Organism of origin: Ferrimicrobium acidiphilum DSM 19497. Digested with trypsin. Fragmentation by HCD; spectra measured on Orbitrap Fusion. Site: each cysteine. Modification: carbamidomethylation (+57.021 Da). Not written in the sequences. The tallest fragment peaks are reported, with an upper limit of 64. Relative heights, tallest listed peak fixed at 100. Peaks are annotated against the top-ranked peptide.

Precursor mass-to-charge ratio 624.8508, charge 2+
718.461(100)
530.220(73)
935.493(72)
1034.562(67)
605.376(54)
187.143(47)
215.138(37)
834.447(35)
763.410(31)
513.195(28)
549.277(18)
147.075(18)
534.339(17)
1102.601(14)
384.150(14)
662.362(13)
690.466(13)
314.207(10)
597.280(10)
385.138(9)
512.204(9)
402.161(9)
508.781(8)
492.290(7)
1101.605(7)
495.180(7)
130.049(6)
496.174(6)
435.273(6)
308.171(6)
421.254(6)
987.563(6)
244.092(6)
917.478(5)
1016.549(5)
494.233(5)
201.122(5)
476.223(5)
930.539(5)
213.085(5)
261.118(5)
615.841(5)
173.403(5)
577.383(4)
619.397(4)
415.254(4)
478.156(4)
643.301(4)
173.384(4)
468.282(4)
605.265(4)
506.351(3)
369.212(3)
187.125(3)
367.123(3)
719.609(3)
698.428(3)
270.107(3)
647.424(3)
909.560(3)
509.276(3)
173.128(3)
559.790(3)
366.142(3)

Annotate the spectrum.
549.28 (y4) | 662.36 (y5) | 763.41 (y6) | 834.45 (y7) | 935.49 (y8) | 1034.56 (y9) | 215.14 (b2) | 314.21 (b3) | 415.25 (b4) | 917.48 (y8-H2O) | 1016.55 (y9-H2O) | 508.78 (y9-H2O^2+) | 509.28 (y9-NH3^2+) | 468.28 (b5-H2O) | 187.14 (a2) | 615.84 (prec-H2O^2+) | 173.13 (internal VT-CO) | 201.12 (internal VT)

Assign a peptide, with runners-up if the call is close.
#1 TIVTATINPYR, probability 99%